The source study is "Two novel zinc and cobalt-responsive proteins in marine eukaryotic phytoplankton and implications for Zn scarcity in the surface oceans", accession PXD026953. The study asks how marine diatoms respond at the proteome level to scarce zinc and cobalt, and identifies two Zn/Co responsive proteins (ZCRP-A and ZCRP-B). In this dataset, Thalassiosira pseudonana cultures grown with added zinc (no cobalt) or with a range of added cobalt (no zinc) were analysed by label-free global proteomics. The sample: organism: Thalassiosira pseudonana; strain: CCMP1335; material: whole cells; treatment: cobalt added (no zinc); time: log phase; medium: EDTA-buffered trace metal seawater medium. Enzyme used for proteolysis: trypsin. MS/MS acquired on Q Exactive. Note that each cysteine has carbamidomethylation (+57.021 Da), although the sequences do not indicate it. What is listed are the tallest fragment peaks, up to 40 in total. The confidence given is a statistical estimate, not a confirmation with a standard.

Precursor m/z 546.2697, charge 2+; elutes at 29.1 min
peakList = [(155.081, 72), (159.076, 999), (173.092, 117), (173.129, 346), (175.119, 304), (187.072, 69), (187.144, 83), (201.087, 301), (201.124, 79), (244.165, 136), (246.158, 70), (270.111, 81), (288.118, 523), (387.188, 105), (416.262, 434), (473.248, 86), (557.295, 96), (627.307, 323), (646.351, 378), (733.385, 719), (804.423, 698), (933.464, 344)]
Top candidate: SAEASTEGLAR
Conf.: secure
Modified residues: none | Formula: C43H74N14O19 | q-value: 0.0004 | Source protein: Tyrosine--tRNA ligase (THAPSDRAFT_42000, B8LBG3) | Position in protein: 327-337 | Observed mass: 1090.525 Da | Order not shown by the fragments: S1-A2, T6-E7, G8-L9
Annotated peaks: 159.076 = b2, 173.092 = int. AE-CO, 175.119 = y1, 187.072 = int. EG, 201.087 = int. AE, 246.158 = y2, 270.111 = b3-H2O, 288.118 = b3, 416.262 = y4, 646.351 = y6, 733.385 = y7, 804.423 = y8, 933.464 = y9